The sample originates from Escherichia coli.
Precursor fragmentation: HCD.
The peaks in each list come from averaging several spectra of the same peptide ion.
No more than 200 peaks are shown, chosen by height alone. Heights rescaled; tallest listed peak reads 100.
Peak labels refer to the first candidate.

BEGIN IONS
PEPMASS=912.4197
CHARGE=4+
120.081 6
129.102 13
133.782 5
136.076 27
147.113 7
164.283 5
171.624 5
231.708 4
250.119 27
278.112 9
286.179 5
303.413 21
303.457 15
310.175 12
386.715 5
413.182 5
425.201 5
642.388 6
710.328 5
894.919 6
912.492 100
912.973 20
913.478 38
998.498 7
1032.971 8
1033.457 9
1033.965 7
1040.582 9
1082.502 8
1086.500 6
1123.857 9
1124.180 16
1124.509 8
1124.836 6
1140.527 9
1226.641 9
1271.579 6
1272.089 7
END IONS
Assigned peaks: 120.081: immonium F; 129.102: y1-H2O; 136.076: immonium Y; 147.113: y1; 250.119: a2; 278.112: b2; 310.175: y2; 425.201: y3; 1032.971: y17(2+); 1033.457: y17(2+) 13C; 1033.965: y17(2+) 13C2; 1082.502: y18(2+); 1123.857: y28(3+); 1124.180: y28(3+) 13C; 1124.509: y28(3+) 13C2; 1124.836: y28(3+) 13C3
Candidate: NYDDEDILKYVDVGATYYFNKNMSTYVDYK
Confidence: possible